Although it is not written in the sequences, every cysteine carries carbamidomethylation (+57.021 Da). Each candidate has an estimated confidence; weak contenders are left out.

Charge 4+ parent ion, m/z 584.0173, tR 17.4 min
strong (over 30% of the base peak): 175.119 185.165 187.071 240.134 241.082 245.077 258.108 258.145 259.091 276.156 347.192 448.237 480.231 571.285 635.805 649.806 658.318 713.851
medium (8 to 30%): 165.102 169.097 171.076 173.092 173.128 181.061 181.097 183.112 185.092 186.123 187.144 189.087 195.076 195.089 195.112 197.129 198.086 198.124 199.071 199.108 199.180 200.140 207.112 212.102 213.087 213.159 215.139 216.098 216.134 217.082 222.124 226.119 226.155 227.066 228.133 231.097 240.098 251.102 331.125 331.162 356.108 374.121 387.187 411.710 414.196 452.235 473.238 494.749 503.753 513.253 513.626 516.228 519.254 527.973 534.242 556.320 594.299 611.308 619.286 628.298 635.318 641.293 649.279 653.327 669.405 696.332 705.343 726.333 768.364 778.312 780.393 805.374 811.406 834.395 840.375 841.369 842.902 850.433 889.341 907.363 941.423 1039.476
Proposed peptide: RHGEWRPSYEKEEDEEEK, probability 99%
Elemental formula: C99H145N29O37; Calculated mass: 2332.0356 Da; Mass error: +1.9 ppm; Explained intensity: 26%; Backbone bonds with an ion: 9 of 17; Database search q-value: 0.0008; Observed mass: 2332.040 Da
Ions assigned:
- 258.145: y2-H2O
- 276.156: y2
- 356.108: internal-EED-H2O
- 374.121: internal-EED
- 387.187: y3-H2O
- 411.710: b6 2+
- 452.235: a4
- 480.231: b4
- 494.749: b8-H2O 2+
- 503.753: b8 2+
- 516.228: y4-H2O
- 519.254: b12 3+
- 534.242: y4
- 641.293: b10-NH3 2+
- 649.806: b10 2+
- 705.343: b11-NH3 2+
- 713.851: b11 2+
- 778.312: y6
- 842.902: b13 2+
- 889.341: y7-H2O
- 907.363: y7

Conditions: The protease used was trypsin. Method used for fragmentation: HCD.